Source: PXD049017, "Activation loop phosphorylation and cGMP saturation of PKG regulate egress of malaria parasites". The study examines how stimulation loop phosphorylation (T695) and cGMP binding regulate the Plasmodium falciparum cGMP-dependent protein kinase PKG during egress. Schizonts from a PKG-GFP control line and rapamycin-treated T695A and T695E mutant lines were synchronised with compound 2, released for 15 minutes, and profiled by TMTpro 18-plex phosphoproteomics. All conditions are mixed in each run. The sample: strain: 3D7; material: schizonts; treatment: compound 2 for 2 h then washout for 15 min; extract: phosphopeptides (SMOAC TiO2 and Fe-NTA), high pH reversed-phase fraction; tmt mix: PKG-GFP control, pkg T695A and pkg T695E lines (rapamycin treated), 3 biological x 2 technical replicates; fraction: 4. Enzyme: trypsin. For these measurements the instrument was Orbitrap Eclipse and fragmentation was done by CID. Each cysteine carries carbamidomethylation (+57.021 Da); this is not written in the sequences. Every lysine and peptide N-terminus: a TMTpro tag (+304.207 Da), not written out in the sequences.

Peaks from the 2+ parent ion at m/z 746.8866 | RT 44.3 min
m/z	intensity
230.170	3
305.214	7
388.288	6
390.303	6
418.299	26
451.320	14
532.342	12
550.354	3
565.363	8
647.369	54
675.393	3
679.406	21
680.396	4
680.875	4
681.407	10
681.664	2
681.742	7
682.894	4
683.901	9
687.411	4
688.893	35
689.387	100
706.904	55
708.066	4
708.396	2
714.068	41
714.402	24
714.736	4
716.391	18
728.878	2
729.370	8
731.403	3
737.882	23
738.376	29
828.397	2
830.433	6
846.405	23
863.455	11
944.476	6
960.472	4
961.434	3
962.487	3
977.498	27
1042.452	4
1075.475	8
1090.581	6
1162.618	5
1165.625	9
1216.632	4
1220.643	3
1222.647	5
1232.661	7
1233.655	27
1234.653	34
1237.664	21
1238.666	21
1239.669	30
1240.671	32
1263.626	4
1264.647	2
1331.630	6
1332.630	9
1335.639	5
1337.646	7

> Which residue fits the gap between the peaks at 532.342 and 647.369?
The spacing comes out at 115.027. That corresponds to aspartate (D), residue mass 115.027.

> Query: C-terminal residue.
Lysine (K).

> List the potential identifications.
LNDS[Phospho]NNK, probability 0.98

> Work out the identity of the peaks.
647.369 is b3, 738.376 is p-NH3^2, 977.498 is y6-H3PO4, 418.299 is b1, 846.405 is y4, 737.882 is p-H2O^2, 679.406 is y3, 716.391 is b4-H3PO4, 451.320 is y1, 532.342 is b2, 863.455 is y5-H3PO4, 565.363 is y2, 1075.475 is y6, 305.214 is tag ion, 390.303 is a1, 830.433 is b5-H3PO4, 944.476 is b6-H3PO4, 1042.452 is b6, 961.434 is y5, 828.397 is y4-H2O